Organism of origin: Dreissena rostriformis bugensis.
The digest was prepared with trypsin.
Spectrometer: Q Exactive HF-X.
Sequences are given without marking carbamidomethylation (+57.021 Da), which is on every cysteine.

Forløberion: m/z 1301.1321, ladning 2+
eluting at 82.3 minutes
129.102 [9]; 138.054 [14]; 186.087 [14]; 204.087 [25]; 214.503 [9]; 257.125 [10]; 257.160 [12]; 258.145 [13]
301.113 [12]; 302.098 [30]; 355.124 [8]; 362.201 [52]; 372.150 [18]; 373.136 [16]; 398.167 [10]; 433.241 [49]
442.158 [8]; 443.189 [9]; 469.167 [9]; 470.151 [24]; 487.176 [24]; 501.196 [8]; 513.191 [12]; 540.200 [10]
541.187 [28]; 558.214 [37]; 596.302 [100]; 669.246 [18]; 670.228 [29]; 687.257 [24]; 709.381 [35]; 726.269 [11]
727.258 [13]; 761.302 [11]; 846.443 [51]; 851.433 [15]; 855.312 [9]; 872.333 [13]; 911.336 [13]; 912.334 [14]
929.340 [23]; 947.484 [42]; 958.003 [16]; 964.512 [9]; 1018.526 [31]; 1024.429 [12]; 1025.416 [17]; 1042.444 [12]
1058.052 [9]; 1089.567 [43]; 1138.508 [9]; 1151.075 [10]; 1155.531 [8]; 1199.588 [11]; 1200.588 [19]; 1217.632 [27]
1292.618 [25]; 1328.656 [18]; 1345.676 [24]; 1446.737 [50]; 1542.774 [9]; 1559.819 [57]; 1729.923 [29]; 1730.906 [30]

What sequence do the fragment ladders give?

At charge 2+, a precursor m/z of 1301.1321 gives a neutral mass of 2600.250 Da.

y ladder from the C-terminus, baseline water + proton = 19.018:
y(n) 362.201: +343.183 = residues not identified by this step
y(n) 433.241: +71.040 = A
y(n) 596.302: +163.061 = Y
y(n) 709.381: +113.079 = L/I
y(n) 846.443: +137.062 = H
y(n) 947.484: +101.041 = T
y(n) 1018.526: +71.042 = A
y(n) 1089.567: +71.041 = A
y(n) 1217.632: +128.065 = Q
y(n) 1345.676: +128.044 = Q
y(n) 1446.737: +101.061 = T
y(n) 1559.819: +113.082 = L/I
y(n) 1729.923: +170.104 = a mass that would fit A + V, or G + L/I
Last y ion to whole peptide (MH+): 871.33 = residues not identified by this step

Start at 1.007 (a proton) and follow the b series from the N-terminus:
b(n) 302.098: +301.091 = a mass that would fit D + W
b(n) 373.136: +71.038 = A
b(n) 487.176: +114.040 = N
b(n) 558.214: +71.038 = A
b(n) 687.257: +129.043 = E
b(n) 872.333: +185.076 = a mass that would fit A + N, or G + Q
b(n) 1042.444: +170.111 = a mass that would fit A + V, or G + L/I
b(n) 1155.531: +113.087 = L/I

So far the sequence reads [301.091 Da]ANAE[185.076 Da][170.111 Da]LTQQAATHLYA[343.183 Da], with masses in place of the unread parts. Leu and Ile weigh the same, so both are written L.

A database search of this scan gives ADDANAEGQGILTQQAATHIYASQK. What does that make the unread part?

Gap 301.091 -> ADD (301.091)
Gap 185.076 -> GQ (185.080)
Gap 170.111 -> GI (170.106)
Gap 343.183 -> SQK (343.186)
The peptide's calculated mass is 2600.247 Da.

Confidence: 99%
Ions assigned:
129.102 y1-H2O
186.087 int AN
257.125 int QQ
257.160 y2-H2O
258.145 y2-NH3
301.113 int DAN
302.098 b3
355.124 b4-H2O
362.201 y3
372.150 int DANA
373.136 b4
433.241 y4
469.167 b5-H2O
470.151 b5-NH3
487.176 b5
540.200 b6-H2O
541.187 b6-NH3
558.214 b6
596.302 y5
669.246 b7-H2O
670.228 b7-NH3
687.257 b7
709.381 y6
726.269 b8-H2O
727.258 b8-NH3
846.443 y7
855.312 b9-NH3
872.333 b9
911.336 b10-H2O
912.334 b10-NH3
947.484 y8
958.003 y18²⁺
1018.526 y9
1024.429 b11-H2O
1025.416 b11-NH3
1042.444 b11
1058.052 y20²⁺
1089.567 y10
1138.508 b12-NH3
1155.531 b12
1199.588 y23-NH3²⁺
1200.588 y11-NH3
1217.632 y11
1292.618 p-NH3²⁺
1328.656 y12-NH3
1345.676 y12
1446.737 y13
1542.774 y14-NH3
1559.819 y14
1729.923 y16